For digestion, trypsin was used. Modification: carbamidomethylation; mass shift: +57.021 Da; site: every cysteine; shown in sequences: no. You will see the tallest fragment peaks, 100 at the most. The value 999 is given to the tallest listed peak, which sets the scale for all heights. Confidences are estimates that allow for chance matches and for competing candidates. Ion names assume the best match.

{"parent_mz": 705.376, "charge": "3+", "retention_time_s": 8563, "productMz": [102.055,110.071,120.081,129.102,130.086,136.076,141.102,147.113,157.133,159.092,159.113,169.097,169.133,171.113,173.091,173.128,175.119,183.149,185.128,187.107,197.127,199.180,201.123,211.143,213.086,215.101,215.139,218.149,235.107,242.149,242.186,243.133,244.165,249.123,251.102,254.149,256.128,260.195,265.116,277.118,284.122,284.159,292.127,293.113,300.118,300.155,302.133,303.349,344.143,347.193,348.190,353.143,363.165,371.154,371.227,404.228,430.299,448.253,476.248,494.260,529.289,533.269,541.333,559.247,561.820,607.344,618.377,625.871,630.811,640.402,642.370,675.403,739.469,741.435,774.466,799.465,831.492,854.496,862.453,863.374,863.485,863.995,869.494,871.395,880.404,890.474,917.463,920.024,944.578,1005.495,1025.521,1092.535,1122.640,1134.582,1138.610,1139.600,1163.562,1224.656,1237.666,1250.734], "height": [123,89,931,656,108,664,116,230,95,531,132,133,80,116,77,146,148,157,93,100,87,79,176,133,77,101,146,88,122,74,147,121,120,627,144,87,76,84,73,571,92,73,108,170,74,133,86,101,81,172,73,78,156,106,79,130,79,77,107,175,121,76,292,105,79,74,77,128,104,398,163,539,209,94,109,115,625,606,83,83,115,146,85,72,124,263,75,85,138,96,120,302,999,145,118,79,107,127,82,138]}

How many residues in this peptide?
Number of residues: 19.

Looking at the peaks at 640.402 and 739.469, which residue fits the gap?
Difference 99.067, in line with valine (V) (residue mass 99.068).

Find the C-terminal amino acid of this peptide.
K, that is, lysine.

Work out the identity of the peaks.
- 147.113: y1
- 347.193: y3
- 494.260: y4
- 607.344: y5
- 890.474: y7
- 1005.495: y8
- 1092.535: y9
- 1163.562: y10
- 630.811: y11++
- 242.186: b2
- 371.227: b3
- 541.333: b5
- 640.402: b6
- 739.469: b7
- 854.496: b8
- 129.102: y1-H2O
- 130.086: y1-NH3
- 476.248: y4-H2O
- 256.128: internal PAS
- 284.122: internal DPA
- 300.155: internal EAV
- 371.154: internal DPAS
- 102.055: Imm-E
- 120.081: Imm-F
- 159.092: Imm-W

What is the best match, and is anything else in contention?
KLEAVVVDPASDWPLFAEK
Confidence in the match: 98%
Probable second peptide in the scan: FELGAYALKPGVQVIAPWR, charge 3, m/z 705.73; its peaks: y1 175.119, b2 277.118, y4 529.289, y5 642.370, y6 741.435, y7 869.494, y10 1122.640, y11 1250.734